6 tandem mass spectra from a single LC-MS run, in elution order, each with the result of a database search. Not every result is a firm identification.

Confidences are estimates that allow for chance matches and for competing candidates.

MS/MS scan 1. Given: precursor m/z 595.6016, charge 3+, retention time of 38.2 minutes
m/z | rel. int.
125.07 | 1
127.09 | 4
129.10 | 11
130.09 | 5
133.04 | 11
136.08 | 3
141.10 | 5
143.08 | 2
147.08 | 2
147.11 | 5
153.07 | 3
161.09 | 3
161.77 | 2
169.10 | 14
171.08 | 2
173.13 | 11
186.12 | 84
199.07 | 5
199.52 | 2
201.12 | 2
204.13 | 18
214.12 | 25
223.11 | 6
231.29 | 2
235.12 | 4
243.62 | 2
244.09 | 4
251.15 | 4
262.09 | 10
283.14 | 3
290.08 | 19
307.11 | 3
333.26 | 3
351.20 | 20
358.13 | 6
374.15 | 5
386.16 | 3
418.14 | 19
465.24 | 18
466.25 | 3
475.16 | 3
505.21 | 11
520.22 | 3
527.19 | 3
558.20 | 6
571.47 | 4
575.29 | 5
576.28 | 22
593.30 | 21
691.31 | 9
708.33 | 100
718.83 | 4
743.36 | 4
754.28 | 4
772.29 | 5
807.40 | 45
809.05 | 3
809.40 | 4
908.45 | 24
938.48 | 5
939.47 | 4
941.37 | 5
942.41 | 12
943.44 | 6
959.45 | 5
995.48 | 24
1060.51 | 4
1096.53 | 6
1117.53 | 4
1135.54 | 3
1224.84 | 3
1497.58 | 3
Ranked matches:
#1 NVC(cam)EQGTSTVDQNFGK with an M+1 precursor (85%)
Assignments: 129.10 = y1-H2O; 130.09 = y1-NH3; 133.04 = C(cam) immonium; 147.11 = y1; 173.13 = TV-CO internal; 186.12 = a2; 201.12 = TV internal; 204.13 = y2; 214.12 = b2; 244.09 = DQ internal; 262.09 = C(cam)E-CO internal; 290.08 = C(cam)E internal; 351.20 = y3; 358.13 = DQN internal; 374.15 = b3; 418.14 = C(cam)EQ internal; 465.24 = y4; 475.16 = C(cam)EQG internal; 505.21 = DQNF internal; 576.28 = y5-NH3; 593.30 = y5; 691.31 = y6-NH3; 708.33 = y6; 772.29 = b7-NH3; 807.40 = y7; 908.45 = y8; 995.48 = y9; 1096.53 = y10; 1135.54 = y11-H2O

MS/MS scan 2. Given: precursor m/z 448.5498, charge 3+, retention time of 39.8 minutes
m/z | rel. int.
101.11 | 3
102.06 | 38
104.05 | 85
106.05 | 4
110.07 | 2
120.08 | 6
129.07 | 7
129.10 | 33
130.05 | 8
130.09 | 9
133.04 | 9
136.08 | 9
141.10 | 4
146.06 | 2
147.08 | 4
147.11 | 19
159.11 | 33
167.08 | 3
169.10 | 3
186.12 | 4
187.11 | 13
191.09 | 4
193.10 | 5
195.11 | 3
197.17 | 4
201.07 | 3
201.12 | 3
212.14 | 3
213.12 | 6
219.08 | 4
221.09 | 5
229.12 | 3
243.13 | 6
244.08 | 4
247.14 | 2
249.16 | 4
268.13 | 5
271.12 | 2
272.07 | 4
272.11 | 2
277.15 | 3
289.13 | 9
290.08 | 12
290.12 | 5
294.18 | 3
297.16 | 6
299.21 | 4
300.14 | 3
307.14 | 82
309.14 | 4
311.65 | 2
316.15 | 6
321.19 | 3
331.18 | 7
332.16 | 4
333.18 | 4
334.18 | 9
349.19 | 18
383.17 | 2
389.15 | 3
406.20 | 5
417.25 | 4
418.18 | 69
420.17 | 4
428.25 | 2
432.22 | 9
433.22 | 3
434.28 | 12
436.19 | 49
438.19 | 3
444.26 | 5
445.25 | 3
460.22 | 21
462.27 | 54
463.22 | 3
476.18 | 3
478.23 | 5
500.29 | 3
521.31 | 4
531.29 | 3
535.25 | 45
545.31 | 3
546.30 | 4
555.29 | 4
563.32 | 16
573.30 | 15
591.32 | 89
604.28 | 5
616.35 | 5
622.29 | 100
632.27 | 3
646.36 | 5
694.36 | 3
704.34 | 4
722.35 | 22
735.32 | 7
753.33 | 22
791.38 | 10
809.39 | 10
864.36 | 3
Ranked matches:
#1 KGYLEMSVEC(cam)K (99%)
Assignments: 101.11 = a1; 102.06 = E immonium; 104.05 = M immonium; 129.10 = y1-H2O; 130.09 = y1-NH3; 133.04 = C(cam) immonium; 136.08 = Y immonium; 147.11 = y1; 159.11 = SV-CO internal; 169.10 = b2-NH3; 186.12 = b2; 187.11 = SV internal; 191.09 = MS-CO internal; 193.10 = GY-CO internal; 201.07 = MS-H2O internal; 201.12 = VE-CO internal; 219.08 = MS internal; 221.09 = GY internal; 229.12 = VE internal; 243.13 = LE internal; 249.16 = YL-CO internal; 268.13 = y4 2+; 272.07 = EC(cam)-H2O internal; 277.15 = YL internal; 289.13 = y2-H2O; 290.08 = EC(cam) internal; 290.12 = y2-NH3; 307.14 = y2; 311.65 = y5 2+; 316.15 = SVE internal; 321.19 = a3; 331.18 = b3-H2O; 332.16 = b3-NH3; 334.18 = GYL internal; 349.19 = b3; 389.15 = VEC(cam) internal; 406.20 = YLE internal; 418.18 = y3-H2O; 434.28 = a4; 436.19 = y3; 444.26 = b4-H2O; 462.27 = b4; 463.22 = GYLE internal; 476.18 = SVEC(cam) internal; 535.25 = y4; 563.32 = a5; 573.30 = b5-H2O; 591.32 = b5; 604.28 = y5-H2O; 622.29 = y5; 694.36 = a6; 704.34 = b6-H2O; 722.35 = b6; 735.32 = y6-H2O; 753.33 = y6; 791.38 = b7-H2O; 809.39 = b7; 864.36 = y7-H2O

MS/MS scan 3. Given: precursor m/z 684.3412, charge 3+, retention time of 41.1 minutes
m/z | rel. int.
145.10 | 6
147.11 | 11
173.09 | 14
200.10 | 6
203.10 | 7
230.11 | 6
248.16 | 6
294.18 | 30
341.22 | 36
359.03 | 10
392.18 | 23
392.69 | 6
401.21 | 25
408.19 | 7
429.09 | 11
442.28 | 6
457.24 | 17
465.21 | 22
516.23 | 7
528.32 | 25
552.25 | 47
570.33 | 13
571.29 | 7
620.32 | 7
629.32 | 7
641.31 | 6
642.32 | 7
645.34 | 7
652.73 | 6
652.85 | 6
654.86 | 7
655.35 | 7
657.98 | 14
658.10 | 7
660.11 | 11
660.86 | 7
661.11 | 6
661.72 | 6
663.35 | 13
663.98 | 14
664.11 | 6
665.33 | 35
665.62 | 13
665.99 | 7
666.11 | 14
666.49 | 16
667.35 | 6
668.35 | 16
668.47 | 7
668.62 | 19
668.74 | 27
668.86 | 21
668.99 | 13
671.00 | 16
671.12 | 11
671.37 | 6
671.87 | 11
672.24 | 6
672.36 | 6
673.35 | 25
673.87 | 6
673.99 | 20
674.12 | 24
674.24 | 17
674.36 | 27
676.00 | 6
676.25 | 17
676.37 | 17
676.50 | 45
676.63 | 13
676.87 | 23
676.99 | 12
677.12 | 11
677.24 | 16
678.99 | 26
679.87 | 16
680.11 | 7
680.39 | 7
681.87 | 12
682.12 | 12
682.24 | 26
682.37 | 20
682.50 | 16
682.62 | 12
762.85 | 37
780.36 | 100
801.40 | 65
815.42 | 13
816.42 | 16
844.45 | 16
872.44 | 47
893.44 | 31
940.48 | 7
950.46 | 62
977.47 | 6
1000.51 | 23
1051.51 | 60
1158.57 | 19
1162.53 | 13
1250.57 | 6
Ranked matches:
#1 TAIRC(cam)AQAQTGIDLSGC(cam)TK (99%)
Assignments: 145.10 = a2; 147.11 = y1; 173.09 = b2; 248.16 = y2; 392.69 = b7-NH3 2+; 401.21 = b7 2+; 408.19 = y3; 442.28 = b4; 465.21 = y4; 516.23 = RC(cam)AQ internal; 552.25 = y5; 665.33 = y6; 673.35 = b6; 780.36 = y7; 801.40 = b7; 844.45 = a8; 872.44 = b8; 893.44 = y8; 950.46 = y9; 1000.51 = b9; 1051.51 = y10; 1158.57 = b11; 1162.53 = y11-NH3

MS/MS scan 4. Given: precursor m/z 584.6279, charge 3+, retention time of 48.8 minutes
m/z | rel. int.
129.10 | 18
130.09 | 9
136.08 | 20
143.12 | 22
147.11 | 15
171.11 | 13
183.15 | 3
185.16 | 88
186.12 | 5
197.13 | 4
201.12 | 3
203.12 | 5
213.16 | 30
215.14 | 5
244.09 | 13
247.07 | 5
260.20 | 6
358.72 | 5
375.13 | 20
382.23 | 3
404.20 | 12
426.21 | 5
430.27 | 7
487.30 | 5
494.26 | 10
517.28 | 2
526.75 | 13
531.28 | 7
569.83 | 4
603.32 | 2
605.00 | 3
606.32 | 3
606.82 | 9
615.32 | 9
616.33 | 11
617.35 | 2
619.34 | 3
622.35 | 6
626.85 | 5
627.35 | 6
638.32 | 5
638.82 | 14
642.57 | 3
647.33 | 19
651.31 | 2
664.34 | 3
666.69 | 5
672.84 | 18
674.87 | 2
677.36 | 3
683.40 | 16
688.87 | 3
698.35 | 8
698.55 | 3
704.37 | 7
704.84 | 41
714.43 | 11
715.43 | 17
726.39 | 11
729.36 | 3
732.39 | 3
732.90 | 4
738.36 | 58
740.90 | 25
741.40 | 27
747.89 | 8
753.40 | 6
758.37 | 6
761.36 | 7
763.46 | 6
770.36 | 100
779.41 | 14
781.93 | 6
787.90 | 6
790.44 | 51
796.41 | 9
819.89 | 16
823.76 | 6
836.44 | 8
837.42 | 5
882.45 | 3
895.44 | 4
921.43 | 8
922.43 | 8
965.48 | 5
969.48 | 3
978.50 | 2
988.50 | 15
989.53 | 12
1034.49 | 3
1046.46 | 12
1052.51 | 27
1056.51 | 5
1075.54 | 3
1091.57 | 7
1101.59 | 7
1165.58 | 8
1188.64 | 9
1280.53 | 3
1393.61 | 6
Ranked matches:
#1 LVMDQISEARDSM(ox)LK (99%)
Assignments: 129.10 = y1-H2O; 130.09 = y1-NH3; 147.11 = y1; 185.16 = a2; 213.16 = b2; 260.20 = y2; 375.13 = MDQ internal; 430.27 = y4-CH4SO; 494.26 = y4; 526.75 = y9 2+; 615.32 = y11-CH4SO 2+; 638.32 = y11-H2O 2+; 638.82 = y11-NH3 2+; 647.33 = y11 2+; 672.84 = y12-CH4SO 2+; 704.84 = y12 2+; 738.36 = y13-CH4SO 2+; 761.36 = y13-H2O 2+; 770.36 = y13 2+; 787.90 = y14-CH4SO 2+; 819.89 = y14 2+; 836.44 = y7; 965.48 = y8; 969.48 = b9-H2O; 988.50 = y9-CH4SO; 1034.49 = y9-H2O; 1052.51 = y9; 1101.59 = y10-CH4SO; 1165.58 = y10

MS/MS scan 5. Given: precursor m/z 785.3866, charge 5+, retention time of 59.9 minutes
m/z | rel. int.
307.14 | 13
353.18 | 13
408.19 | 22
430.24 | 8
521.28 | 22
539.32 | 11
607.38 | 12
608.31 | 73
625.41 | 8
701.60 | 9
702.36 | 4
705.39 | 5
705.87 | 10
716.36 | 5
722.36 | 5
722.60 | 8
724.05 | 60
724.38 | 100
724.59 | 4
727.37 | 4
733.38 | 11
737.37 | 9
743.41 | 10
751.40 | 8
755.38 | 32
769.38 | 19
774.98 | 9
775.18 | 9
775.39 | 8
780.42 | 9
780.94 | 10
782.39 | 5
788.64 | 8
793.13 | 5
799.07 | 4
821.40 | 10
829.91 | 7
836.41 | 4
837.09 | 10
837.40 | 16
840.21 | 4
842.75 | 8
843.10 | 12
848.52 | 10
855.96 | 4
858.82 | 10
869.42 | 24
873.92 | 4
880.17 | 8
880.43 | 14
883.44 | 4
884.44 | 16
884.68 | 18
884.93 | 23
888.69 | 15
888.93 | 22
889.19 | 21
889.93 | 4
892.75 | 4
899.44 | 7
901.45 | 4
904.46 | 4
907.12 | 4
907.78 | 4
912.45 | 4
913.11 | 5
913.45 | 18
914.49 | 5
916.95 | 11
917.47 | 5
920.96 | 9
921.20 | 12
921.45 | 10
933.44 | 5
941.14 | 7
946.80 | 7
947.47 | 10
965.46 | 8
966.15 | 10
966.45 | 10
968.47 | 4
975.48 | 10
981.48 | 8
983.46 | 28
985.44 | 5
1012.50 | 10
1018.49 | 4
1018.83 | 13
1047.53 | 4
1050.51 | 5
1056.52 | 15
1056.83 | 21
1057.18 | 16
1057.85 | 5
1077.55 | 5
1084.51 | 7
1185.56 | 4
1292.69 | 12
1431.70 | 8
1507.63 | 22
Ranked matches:
#1 ELQPLTFNRNADRSIERFSHNPNTTNNFSLTC(cam)K with an M+1 precursor (25%)
#2 ELQPLTFNRNADRSIERFSHN(deam)PNTTNNFSLTC(cam)K (20%)
#3 ELQPLTFN(deam)RNADRSIERFSHNPNTTNNFSLTC(cam)K (15%)
#4 ELQPLTFNRN(deam)ADRSIERFSHNPNTTNNFSLTC(cam)K (15%)
Assignments for the first candidate: 307.14 = y2; 353.18 = b3-H2O; 408.19 = y3; 521.28 = y4; 608.31 = y5; 737.37 = y6-H2O; 755.38 = y6; 769.38 = b13-H2O 2+; 842.75 = b21 3+; 869.42 = y7; 913.11 = b23 3+; 913.45 = b23 3+ isotope; 946.80 = b24 3+; 965.46 = y8-H2O; 966.45 = y8-NH3; 983.46 = y8; 1018.49 = b26 3+; 1018.83 = b26 3+ isotope; 1056.52 = b27 3+; 1084.51 = y9; 1185.56 = y10

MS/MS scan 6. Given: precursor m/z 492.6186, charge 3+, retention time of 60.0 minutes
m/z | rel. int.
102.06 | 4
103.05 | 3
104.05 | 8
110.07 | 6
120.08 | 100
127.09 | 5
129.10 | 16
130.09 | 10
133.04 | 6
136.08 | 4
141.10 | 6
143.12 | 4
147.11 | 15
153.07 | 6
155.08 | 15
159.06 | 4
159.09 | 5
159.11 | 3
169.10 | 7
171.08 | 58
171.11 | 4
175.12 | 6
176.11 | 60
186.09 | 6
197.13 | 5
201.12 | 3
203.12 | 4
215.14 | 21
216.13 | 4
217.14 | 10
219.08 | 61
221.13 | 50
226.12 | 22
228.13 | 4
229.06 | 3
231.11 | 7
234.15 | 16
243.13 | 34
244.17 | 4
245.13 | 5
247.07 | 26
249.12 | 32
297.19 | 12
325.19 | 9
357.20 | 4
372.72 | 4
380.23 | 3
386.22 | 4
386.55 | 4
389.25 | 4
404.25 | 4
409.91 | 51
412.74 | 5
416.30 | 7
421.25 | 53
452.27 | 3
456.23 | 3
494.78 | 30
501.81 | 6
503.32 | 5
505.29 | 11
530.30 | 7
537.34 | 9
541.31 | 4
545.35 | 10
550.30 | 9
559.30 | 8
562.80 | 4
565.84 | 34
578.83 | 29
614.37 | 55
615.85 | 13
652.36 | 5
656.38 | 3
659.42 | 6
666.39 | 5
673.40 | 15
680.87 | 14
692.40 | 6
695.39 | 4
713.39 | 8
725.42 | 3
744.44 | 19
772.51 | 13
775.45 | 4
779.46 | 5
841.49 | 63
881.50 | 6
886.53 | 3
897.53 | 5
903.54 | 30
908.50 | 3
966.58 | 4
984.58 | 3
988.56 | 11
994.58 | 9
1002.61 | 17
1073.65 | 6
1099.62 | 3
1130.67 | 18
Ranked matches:
#1 FTPGAVMLRVGISK (99%)
Assignments: 104.05 = M immonium; 120.08 = F immonium; 129.10 = y1-H2O; 130.09 = y1-NH3; 147.11 = y1; 216.13 = y2-H2O; 221.13 = a2; 226.12 = PGA internal; 228.13 = GAV internal; 231.11 = b2-H2O; 234.15 = y2; 249.12 = b2; 325.19 = PGAV internal; 404.25 = y4; 409.91 = y12 3+; 452.27 = y8 2+; 456.23 = b5-H2O; 501.81 = y9 2+; 503.32 = y5; 565.84 = y11 2+; 614.37 = y12 2+; 659.42 = y6; 772.51 = y7; 903.54 = y8; 1002.61 = y9; 1073.65 = y10; 1130.67 = y11
Probably co-isolated: DMLEFPAQELRK, charge 3, m/z 492.92; its peaks: 247.07 = b2; 416.30 = y3; 673.40 = y5; 744.44 = y6; 841.49 = y7; 988.56 = y8

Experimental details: The sample analysed here came from Homo sapiens. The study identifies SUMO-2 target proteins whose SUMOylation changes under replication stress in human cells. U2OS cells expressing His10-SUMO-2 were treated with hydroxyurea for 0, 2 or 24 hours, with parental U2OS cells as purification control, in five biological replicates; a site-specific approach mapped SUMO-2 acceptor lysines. Sample conditions: strain: U2OS; treatment: hydroxyurea; time: 24 h; extract: His10-SUMO-2 conjugate purification (denaturing). The proteins had been digested by trypsin. Fragmentation used: HCD.